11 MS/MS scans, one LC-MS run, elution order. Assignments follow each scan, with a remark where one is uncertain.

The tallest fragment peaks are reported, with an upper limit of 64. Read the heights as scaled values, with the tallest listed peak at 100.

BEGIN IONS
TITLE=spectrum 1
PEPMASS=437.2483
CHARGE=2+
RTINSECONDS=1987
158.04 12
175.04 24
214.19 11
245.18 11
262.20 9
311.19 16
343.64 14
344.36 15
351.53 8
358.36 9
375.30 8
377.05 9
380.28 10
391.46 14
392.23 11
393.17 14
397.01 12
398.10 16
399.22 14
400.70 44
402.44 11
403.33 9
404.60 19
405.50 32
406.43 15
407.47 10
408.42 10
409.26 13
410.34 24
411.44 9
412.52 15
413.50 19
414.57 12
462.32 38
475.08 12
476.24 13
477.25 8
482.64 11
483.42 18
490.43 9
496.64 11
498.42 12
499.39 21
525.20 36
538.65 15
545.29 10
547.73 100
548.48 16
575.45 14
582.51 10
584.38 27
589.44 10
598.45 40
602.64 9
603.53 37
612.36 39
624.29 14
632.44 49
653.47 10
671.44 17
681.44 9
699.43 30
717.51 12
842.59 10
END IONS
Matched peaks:
175.04  y1
262.20  y2
375.30  y3
462.32  y4
575.45  y5
632.44  y6
499.39  b5
612.36  b6
699.43  b7
245.18  y2-NH3
681.44  b7-H2O
214.19  a2
Leading candidate: (fo)-GRGLSLSR, 85%
Elemental formula: C35H64N14O12
Calculated mass: 872.4828 Da

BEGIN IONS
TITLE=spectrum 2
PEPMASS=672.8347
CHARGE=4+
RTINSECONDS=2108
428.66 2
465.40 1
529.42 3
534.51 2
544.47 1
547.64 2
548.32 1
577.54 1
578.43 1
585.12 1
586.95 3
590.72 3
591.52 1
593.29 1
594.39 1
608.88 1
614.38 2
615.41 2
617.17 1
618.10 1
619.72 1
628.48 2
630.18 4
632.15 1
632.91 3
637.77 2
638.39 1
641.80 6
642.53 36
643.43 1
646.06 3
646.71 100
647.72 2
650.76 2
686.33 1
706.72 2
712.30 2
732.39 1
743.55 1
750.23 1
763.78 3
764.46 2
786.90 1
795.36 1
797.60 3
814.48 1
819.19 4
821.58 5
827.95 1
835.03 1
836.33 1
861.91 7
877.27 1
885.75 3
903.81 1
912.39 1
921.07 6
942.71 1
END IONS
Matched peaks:
646.71  y11++
529.42  b9++
763.78  b13++
Leading candidate: KPYQLIAQDNEPEKPVAD(cam)SETKM, 25%; else KPYQLIAQDNEPEKPVADSETK(cam)M, 20%; else KPYQLIAQDNEPEKPVADSE(cam)TKM, 10%; else KPYQLIAQDNEPEKPVADSETKM(cam), 5%

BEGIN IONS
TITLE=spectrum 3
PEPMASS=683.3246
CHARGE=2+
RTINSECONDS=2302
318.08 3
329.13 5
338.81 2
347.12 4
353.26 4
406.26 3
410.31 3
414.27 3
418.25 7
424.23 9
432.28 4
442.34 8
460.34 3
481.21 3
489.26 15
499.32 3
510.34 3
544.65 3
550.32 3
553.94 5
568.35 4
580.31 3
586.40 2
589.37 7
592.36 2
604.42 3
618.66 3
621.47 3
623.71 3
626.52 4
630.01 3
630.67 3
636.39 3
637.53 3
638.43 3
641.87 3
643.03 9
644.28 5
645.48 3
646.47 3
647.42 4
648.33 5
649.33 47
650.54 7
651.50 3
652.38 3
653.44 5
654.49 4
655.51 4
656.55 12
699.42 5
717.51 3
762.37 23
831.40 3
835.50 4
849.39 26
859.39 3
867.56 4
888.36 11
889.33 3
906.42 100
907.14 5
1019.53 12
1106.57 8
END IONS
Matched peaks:
418.25  y3
489.26  y4
649.33  y5
762.37  y6
849.39  y7
906.42  y8
1019.53  y9
1106.57  y10
347.12  b4
460.34  b5
604.42  b7
717.51  b8
831.40  y7-H2O
888.36  y8-H2O
329.13  b4-H2O
442.34  b5-H2O
499.32  b6-H2O
586.40  b7-H2O
699.42  b8-H2O
859.39  b9-H2O
432.28  a5
Leading candidate: TSASIGSLC(cam)AD(cam)AR, 70%

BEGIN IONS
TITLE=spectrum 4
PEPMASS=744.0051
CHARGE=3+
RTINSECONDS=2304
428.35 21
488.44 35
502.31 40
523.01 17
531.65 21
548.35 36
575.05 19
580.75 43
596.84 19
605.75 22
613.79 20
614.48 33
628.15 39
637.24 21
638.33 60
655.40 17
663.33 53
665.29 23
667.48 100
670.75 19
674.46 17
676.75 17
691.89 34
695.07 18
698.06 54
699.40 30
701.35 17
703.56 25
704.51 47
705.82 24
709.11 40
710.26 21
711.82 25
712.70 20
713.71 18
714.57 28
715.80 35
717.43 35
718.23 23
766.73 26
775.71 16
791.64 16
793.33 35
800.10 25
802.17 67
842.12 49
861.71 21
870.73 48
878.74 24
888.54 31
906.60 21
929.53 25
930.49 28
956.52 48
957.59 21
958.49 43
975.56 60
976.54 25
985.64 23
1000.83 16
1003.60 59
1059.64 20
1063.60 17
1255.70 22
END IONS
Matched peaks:
548.35  y5
663.33  y6
975.56  y9
488.44  y9++
637.24  y12++
665.29  y13++
715.80  y14++
766.73  y15++
802.17  y16++
870.73  y17++
580.75  y17+++
1000.83  y19++
667.48  y19+++
699.40  b6
958.49  b9
676.75  b13++
842.12  b16++
930.49  a9
1255.70  b12 or y12-NH3
976.54  y9 iso1
Leading candidate: (fo)-SDPYHATTGPLSPSKDC(cam)GSPK, 65%; else S(fo)DPYHATTGPLSPSKDC(cam)GSPK, 20%

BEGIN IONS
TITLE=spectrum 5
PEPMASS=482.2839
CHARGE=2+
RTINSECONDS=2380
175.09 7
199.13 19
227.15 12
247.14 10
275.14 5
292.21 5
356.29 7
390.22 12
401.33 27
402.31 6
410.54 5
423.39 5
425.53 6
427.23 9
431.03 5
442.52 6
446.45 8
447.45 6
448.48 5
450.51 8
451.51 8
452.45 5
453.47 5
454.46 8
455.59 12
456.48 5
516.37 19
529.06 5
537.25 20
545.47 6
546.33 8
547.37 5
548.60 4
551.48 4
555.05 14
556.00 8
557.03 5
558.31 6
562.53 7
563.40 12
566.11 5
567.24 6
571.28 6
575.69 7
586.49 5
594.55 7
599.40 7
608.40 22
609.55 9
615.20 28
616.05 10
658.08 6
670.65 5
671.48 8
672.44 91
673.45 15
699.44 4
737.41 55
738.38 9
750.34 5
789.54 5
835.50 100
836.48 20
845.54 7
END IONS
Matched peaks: no ion series assigned
Leading candidate: no reliable match

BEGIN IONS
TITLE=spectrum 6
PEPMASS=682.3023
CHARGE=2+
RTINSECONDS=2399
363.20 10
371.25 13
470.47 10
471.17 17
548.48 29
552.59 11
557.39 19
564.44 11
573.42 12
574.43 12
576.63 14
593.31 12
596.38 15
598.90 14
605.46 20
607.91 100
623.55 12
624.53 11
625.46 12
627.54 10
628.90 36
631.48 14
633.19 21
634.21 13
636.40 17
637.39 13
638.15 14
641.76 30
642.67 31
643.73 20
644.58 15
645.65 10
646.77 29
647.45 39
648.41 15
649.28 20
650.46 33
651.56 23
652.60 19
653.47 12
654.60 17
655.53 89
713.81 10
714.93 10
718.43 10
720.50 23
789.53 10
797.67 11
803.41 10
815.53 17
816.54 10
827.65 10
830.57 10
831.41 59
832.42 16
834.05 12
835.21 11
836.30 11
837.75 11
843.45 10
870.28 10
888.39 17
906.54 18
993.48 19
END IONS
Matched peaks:
363.20  y3
605.46  y5
720.50  y6
906.54  y8
993.48  y9
371.25  b3
888.39  b8
Leading candidate: (fo)-NVESGEDELTSR, 35%

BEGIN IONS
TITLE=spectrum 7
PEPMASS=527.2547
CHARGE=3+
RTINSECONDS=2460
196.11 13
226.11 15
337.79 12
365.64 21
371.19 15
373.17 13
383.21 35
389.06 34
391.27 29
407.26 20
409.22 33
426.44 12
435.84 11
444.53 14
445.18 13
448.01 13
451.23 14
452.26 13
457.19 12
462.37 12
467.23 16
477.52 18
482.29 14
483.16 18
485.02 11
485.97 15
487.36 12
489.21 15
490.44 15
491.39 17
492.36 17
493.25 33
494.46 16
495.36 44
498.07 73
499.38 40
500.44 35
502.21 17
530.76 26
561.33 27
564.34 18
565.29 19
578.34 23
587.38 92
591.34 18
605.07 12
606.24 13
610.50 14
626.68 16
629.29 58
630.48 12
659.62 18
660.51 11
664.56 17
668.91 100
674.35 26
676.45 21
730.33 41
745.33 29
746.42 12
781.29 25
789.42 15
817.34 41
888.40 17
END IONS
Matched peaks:
383.21  y3
498.07  y4
629.29  y5
730.33  y6
817.34  y7
409.22  y7++
888.40  y8
495.36  y9++
530.76  y10++
587.38  y11++
668.91  y12++
407.26  b3
591.34  b5
226.11  b2-H2O
674.35  b6-H2O
745.33  b7-H2O
630.48  y5 iso1
746.42  b7-H2O iso1
Leading candidate: (fo)-SKYLATASTMDHAR, 40%; else SK(fo)YLATASTMDHAR, 25%; else S(fo)KYLATASTMDHAR, 20%

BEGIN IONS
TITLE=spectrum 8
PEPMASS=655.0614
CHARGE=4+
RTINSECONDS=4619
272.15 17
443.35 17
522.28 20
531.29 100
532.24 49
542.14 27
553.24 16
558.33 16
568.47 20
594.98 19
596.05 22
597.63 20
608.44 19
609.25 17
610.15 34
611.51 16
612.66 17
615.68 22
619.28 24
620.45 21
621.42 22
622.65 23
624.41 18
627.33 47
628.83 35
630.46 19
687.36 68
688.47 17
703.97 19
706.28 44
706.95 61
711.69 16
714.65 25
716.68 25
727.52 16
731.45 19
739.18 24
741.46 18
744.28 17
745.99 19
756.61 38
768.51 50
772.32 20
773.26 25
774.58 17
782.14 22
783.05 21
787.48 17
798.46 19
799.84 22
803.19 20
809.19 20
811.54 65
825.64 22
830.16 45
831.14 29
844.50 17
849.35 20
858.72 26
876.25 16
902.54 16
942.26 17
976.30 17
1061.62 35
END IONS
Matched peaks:
272.15  y2
531.29  y4
630.46  y5
687.36  y6
902.54  y8
706.28  y12++
756.61  y13++
830.16  y14++
772.32  b8
688.47  y6 iso1
Leading candidate: VNSTPSGEWFTFDFVSQGVC(cam)VPR at M+1, 90%
Elemental formula: C118H170N30O36S
Calculated mass: 2615.2115 Da

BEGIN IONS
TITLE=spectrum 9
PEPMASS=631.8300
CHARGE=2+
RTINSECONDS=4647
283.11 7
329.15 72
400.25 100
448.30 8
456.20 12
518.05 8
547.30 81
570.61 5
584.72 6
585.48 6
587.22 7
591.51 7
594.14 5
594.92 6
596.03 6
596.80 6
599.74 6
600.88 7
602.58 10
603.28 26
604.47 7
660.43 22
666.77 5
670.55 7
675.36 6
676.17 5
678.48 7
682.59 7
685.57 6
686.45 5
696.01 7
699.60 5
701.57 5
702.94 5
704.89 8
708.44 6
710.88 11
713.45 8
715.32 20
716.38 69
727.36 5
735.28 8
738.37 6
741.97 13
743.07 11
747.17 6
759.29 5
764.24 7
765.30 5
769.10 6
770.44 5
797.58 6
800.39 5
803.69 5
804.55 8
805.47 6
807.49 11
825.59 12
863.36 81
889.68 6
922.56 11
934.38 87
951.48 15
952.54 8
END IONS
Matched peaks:
329.15  y3
400.25  y4
547.30  y5
660.43  y6
807.49  y7
922.56  y8
456.20  b4
603.28  b5
716.38  b6
863.36  b7
934.38  b8
604.47  b5 iso1
Leading candidate: (fo)-QALDFIFAPGR, 90%
Elemental formula: C59H87N15O16
Calculated mass: 1261.6455 Da

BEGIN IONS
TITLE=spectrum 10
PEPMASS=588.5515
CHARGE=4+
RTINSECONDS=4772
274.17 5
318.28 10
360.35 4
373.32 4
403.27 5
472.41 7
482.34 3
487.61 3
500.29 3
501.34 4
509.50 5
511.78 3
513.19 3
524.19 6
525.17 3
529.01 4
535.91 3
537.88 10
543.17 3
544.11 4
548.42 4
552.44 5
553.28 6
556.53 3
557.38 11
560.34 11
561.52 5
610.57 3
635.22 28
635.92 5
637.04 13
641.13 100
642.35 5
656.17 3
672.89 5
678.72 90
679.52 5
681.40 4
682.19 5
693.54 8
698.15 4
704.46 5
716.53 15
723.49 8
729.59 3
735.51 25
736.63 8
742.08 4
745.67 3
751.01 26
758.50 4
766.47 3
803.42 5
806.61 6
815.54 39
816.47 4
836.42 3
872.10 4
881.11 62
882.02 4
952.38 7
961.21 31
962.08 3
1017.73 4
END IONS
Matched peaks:
360.35  y3
560.34  y5
723.49  y6
836.42  y7
637.04  y10++
693.54  y11++
751.01  y12++
815.54  y13++
881.11  y14++
961.21  y15++
641.13  y15+++
1017.73  y16++
678.72  y16+++
716.53  y17+++
735.51  y18+++
318.28  b3
635.22  y15-H2O+++
561.52  y5 iso1
Leading candidate: FGIIC(cam)MEDLIHE(cam)IYTVGKR, 40%; else FGIIC(cam)MEDLIH(cam)EIYTVGKR, 30%

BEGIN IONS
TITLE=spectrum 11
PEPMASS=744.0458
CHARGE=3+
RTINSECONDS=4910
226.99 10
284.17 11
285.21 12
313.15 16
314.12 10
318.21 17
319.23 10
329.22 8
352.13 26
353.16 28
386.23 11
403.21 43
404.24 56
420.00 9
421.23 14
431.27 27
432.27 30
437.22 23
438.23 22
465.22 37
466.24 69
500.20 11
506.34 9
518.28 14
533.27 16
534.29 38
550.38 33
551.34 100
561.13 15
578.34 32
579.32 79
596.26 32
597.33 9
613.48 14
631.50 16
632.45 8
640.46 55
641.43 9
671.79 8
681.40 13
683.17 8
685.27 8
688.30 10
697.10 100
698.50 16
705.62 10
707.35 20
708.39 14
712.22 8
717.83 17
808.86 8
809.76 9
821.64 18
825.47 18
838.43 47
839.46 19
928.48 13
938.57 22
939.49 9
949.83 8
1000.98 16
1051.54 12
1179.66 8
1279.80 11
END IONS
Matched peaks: no ion series assigned
Leading candidate: not identified

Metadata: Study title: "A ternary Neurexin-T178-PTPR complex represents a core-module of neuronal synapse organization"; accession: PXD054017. Organisms in this study: Mus musculus and Rattus norvegicus. The sample: material: brain membrane fraction; treatment: affinity purification with anti-GBRG2; method: Orbitrap Elite, CID top10. The digest was prepared with trypsin. Acquired with CID fragmentation. MS2 resolution: low (0.5 m/z tolerance).